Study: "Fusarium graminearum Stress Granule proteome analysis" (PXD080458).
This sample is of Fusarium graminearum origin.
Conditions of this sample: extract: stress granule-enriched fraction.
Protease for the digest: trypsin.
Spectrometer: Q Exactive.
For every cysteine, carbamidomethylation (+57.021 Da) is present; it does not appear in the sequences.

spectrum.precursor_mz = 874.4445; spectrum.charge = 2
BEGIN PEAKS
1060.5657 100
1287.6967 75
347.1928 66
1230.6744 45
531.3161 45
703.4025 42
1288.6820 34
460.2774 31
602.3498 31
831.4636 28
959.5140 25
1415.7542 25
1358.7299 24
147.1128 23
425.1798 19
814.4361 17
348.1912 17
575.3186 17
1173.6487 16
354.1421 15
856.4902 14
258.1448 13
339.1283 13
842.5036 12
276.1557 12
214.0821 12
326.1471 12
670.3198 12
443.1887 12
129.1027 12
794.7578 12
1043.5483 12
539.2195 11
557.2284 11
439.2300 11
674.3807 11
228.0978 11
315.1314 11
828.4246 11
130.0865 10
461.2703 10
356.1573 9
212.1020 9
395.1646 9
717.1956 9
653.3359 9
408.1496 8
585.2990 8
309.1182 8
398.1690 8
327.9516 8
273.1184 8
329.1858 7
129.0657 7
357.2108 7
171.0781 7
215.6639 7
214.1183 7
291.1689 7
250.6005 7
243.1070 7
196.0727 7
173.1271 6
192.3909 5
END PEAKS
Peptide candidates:
* GSSTGAGGITQQTAAIAEK, almost certain
Mods: none
Elemental formula: C71H122N22O29
Theoretical neutral mass: 1746.8748 Da
Precursor error: -0.2 ppm
Bond coverage: 15 of 18
Protein: HMG box domain-containing protein (FUG_LOCUS257677, A0A4E9DUW8)
Observed mass: 1746.874 Da
Stretches of unproven order: G1-T4
Annotated peaks: 129.0657 is int(GA) | 129.1027 is y1-H2O | 130.0865 is y1-NH3 | 147.1128 is y1 | 214.0821 is b3-H2O | 243.1070 is int(GAGG) | 258.1448 is y2-H2O | 276.1557 is y2 | 315.1314 is b4-H2O | 329.1858 is y3-H2O | 347.1928 is y3 | 357.2108 is int(TAAI) | 443.1887 is b6-H2O | 460.2774 is y4 | 531.3161 is y5 | 557.2284 is b8-H2O | 602.3498 is y6 | 670.3198 is b9-H2O | 703.4025 is y7 | 814.4361 is y8-NH3 | 831.4636 is y8 | 959.5140 is y9 | 1043.5483 is y10-NH3 | 1060.5657 is y10 | 1173.6487 is y11 | 1230.6744 is y12 | 1287.6967 is y13 | 1358.7299 is y14 | 1415.7542 is y15